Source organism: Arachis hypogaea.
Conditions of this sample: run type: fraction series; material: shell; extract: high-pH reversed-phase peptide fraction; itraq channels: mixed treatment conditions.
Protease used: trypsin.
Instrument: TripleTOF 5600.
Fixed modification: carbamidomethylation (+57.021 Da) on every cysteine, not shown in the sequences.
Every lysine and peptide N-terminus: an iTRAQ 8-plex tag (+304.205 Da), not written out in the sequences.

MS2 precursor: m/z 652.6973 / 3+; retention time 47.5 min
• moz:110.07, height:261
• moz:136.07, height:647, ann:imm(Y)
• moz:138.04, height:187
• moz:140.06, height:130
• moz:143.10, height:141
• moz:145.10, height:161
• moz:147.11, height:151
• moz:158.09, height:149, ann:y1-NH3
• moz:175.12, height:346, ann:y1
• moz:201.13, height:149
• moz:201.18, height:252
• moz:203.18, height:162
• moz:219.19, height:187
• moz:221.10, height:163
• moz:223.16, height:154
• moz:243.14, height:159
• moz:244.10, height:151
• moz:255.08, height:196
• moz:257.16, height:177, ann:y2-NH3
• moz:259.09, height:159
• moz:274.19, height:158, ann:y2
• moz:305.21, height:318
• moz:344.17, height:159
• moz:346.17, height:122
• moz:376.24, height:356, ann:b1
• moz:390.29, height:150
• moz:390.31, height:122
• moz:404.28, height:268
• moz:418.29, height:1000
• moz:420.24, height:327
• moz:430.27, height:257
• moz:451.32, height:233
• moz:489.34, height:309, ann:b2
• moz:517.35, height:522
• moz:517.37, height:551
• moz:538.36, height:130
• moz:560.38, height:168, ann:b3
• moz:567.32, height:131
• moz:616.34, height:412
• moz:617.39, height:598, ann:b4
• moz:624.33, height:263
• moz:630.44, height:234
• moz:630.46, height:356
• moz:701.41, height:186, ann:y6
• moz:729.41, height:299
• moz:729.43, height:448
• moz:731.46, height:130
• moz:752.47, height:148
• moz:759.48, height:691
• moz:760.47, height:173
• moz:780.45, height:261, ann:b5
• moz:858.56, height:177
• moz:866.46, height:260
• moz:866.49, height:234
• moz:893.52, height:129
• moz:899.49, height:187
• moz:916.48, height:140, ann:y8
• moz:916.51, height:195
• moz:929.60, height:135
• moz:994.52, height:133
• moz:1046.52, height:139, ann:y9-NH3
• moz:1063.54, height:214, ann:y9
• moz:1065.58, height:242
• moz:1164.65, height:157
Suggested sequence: ALAGYLFNTENALVR
Probability correct: 99%
Other candidates: n/a
Chemical formula: C82[13C]7H142N23[15N]O25 | Monoisotopic mass: 1955.0783 Da | Precursor mass error: -4.2 ppm | Share of listed intensity explained: 24% | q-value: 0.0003 | Neutral mass: 1955.070 Da | Stretches of unproven order: N8-T9, E10-L13